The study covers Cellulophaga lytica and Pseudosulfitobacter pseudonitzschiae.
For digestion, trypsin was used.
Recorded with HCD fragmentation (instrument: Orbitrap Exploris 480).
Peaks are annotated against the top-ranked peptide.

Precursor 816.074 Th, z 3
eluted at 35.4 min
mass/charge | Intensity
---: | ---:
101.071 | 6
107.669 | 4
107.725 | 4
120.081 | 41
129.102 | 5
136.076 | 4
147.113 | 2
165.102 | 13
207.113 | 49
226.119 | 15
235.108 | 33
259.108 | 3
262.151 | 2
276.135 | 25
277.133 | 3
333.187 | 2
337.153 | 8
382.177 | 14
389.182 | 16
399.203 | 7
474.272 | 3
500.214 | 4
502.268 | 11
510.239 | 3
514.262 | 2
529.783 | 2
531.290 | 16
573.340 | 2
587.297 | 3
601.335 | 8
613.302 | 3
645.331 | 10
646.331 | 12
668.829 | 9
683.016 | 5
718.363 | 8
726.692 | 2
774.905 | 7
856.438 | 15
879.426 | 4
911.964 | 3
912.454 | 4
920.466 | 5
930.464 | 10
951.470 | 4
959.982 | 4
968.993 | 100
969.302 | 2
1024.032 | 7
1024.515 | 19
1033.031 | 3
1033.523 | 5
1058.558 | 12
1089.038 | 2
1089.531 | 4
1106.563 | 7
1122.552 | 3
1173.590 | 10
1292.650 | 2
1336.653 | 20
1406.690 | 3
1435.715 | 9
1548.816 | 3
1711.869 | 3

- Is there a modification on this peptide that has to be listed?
  No.

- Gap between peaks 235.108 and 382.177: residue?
  Here the gap is 147.069, a match for phenylalanine (F) with its residue mass of 147.068.

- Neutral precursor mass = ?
  Take the m/z, subtract 1.00728, multiply what remains by 3, and you get 2445.200 Da.

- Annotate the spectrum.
  y17++ = 968.993, a2 = 207.113, imm(F) = 120.081, b2 = 235.108, int. FQ = 276.135, y12 = 1336.653, y18-NH3++ = 1024.515, int. PQY = 389.182, y5 = 531.290, y15++ = 856.438, int. QP = 226.119, b3 = 382.177, y10 = 1058.558, int. PQYL = 502.268, y9 = 930.464, y11 = 1173.590, y6 = 645.331, y13 = 1435.715, y12++ = 668.829, int. PQYLV = 601.335, y13++ = 718.363, y19++ = 1106.563, y14++ = 774.905, imm(Q) = 101.071, y16++ = 920.466, y17-H2O++ = 959.982, y9-H2O = 912.454, imm(Y) = 136.076, y18++ = 1033.031, y14 = 1548.816, b4 = 510.239, y11++ = 587.297, y15 = 1711.869, y2 = 262.151, y5-NH3 = 514.262, y10++ = 529.783, y3 = 333.187

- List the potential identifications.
  SFFQPQYLVYDKDGLNPTASR
Est. probability: 0.99
Other possibilities: none found

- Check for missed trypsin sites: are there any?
  1 left uncut: after K12.

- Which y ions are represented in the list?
  y2, y3, y5, y6, y9, y10, y11, y12, y13, y14, y15, y16, y17, y18 and y19.

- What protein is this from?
  TonB-dependent receptor plug (Celly_2491, F0RI27, Cellulophaga lytica), residues 461 to 481.